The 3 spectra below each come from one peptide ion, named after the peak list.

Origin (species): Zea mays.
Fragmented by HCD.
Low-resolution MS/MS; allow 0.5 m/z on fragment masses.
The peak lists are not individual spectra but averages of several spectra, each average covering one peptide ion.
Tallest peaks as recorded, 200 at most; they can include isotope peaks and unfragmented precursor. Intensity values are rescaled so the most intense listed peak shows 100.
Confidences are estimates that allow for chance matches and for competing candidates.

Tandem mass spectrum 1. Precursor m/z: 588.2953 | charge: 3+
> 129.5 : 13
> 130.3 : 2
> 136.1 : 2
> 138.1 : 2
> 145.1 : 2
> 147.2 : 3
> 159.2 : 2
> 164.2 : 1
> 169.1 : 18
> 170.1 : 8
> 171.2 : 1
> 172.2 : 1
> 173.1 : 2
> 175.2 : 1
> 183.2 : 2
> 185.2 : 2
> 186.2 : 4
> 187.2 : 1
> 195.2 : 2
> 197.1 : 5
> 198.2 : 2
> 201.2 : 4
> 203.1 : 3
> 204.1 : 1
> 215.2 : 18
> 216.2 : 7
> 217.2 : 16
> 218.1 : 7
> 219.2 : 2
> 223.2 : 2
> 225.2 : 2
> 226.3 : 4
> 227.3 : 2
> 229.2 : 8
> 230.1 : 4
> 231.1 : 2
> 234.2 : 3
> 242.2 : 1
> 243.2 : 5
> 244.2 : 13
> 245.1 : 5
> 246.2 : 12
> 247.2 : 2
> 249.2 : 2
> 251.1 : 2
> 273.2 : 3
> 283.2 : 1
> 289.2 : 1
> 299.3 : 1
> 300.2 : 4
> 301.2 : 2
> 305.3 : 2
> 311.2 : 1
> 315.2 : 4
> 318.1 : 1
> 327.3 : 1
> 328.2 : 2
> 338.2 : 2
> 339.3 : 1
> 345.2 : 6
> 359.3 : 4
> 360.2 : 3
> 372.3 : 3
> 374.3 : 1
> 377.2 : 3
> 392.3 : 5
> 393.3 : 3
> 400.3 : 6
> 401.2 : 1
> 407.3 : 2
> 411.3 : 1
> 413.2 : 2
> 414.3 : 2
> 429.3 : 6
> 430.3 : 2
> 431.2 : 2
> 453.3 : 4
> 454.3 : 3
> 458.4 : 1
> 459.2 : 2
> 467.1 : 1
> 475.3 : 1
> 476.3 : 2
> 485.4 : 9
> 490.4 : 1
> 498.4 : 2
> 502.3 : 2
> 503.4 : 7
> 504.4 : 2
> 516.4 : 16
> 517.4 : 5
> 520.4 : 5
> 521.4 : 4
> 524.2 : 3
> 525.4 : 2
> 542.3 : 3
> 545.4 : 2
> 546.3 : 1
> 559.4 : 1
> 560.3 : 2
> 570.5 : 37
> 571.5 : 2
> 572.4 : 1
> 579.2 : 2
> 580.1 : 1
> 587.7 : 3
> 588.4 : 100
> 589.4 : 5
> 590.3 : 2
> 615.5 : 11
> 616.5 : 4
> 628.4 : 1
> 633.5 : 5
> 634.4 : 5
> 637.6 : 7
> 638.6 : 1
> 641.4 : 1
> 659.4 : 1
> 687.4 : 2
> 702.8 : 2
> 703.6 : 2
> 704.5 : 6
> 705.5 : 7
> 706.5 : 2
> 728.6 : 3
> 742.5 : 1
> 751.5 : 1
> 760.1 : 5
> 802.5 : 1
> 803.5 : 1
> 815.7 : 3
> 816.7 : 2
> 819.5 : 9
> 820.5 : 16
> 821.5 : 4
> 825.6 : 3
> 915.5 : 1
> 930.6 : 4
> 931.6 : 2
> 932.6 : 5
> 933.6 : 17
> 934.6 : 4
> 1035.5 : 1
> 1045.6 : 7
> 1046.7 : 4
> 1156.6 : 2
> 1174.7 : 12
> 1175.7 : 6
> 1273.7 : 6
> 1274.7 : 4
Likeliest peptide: IMNMVEDDSLVSGKPK (firm, 99%)
Modifications: none
Theoretical neutral mass: 1761.8641 Da
Identified fragments: y_4^2 = 215.2 | a_2 = 217.2 | y_5 = 516.4 | y_2 = 244.2 | y_11 = 1174.7 | y_6 = 615.5 | y_12^2 = 637.6 | y_10 = 1045.6 | y_11 iso1 = 1175.7 | y_4 = 429.3 | y_12 = 1273.7 | y_11^3 = 392.3 | y_14^2 = 760.1 | y_5 iso1 = 517.4 | b_3 = 359.3 | y_9 = 930.6 | y_6 iso1 = 616.5 | y_2-H2O = 226.3 | y_10 iso1 = 1046.7 | y_12 iso1 = 1274.7 | y_1 = 147.2 | y_15^2 = 825.6 | y_8 = 815.7 | y_7 = 728.6 | y_3 = 372.3 | y_9 iso1 = 931.6 | y_4 iso1 = 430.3 | b_9 = 1035.5 | b_4 = 490.4

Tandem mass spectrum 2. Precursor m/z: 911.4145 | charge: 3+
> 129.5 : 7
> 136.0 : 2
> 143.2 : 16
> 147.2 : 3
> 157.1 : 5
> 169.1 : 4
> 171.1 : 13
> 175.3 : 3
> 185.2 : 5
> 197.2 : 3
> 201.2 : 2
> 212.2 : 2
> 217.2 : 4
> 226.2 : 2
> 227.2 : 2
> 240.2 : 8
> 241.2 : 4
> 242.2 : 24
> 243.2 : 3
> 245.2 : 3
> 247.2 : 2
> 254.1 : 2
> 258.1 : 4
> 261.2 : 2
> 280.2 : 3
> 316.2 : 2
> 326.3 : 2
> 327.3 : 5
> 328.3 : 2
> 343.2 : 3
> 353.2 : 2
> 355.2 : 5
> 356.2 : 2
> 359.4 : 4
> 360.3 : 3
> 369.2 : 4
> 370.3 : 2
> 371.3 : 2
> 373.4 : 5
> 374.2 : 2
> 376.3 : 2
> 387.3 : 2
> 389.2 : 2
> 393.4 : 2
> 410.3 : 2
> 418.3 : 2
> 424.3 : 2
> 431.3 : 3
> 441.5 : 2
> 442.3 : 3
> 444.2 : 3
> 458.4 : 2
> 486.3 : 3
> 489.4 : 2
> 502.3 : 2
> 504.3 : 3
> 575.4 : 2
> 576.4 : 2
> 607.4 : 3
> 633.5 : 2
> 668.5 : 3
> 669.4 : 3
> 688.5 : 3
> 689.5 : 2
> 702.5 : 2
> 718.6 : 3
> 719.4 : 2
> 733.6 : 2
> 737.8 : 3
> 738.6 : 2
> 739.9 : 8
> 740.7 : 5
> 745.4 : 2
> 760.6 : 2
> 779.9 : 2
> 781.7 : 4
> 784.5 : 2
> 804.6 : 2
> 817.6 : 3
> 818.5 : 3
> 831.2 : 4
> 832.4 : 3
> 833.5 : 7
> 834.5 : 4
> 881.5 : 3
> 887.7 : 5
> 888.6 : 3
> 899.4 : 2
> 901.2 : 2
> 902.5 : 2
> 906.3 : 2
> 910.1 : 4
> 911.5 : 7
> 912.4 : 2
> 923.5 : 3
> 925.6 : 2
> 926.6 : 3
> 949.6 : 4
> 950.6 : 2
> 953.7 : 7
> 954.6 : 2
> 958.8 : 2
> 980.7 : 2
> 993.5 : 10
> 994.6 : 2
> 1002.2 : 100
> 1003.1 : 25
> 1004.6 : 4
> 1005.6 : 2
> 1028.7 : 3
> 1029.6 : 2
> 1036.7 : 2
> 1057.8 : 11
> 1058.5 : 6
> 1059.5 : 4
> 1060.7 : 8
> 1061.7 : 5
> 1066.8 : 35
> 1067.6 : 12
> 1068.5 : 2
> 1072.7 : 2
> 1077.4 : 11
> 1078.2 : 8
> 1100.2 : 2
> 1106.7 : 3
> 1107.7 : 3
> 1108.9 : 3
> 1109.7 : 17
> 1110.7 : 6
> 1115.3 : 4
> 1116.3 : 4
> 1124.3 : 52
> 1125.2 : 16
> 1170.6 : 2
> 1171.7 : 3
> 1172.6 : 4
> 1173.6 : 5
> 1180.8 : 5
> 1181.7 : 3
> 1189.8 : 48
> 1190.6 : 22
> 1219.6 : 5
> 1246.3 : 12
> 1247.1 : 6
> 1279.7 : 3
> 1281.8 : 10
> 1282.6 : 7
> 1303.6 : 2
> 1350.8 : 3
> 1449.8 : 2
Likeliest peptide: GIALMDEPSGTVWRPC[Carbamidomethyl]EPERSEES (firm, 99%)
Modifications: carbamidomethylation on C16
Theoretical neutral mass: 2731.2218 Da
Identified fragments: y_17^2 = 1002.2 | y_19^2 = 1124.3 | y_20^2 = 1189.8 | y_18^2 = 1066.8 | b_3 = 242.2 | a_2 = 143.2 | b_2 = 171.1 | y_21^2 = 1246.3 | y_18-H2O^2 = 1057.8 | y_22^2 = 1281.8 | y_7 = 833.5 | b_4 = 355.2 | y_10 = 1219.6 | y_7 iso1 = 834.5 | b_12 = 1171.7 | y_5 = 607.4 | b_5 = 486.3 | b_11 = 1072.7

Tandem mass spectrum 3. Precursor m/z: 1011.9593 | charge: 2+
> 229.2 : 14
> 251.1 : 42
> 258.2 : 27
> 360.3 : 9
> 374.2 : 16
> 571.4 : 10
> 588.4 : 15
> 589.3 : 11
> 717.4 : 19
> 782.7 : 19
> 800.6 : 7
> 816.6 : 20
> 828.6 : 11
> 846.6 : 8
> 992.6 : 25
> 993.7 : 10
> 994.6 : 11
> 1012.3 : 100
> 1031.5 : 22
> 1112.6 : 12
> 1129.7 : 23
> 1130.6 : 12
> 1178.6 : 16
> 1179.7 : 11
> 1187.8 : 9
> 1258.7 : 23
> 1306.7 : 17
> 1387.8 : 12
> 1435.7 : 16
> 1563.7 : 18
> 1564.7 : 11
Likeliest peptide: FMLDEEEHFQEQLAEK (firm, 99%)
Modifications: none
Theoretical neutral mass: 2021.9041 Da
Identified fragments: a_2 = 251.1 | y_8 = 992.6 | y_10 = 1258.7 | y_9 = 1129.7 | b_8 = 1031.5 | y_13^2 = 816.6 | y_6 = 717.4 | b_12^2 = 782.7 | b_12 = 1563.7 | b_10 = 1306.7 | b_9 = 1178.6 | b_11 = 1435.7 | b_3-H2O = 374.2 | y_5 = 588.4 | y_11 = 1387.8 | y_9 iso1 = 1130.6 | y_9-NH3 = 1112.6 | b_12 iso1 = 1564.7 | y_7-NH3 = 828.6 | b_9 iso1 = 1179.7 | y_5-NH3 = 571.4 | y_8 iso1 = 993.7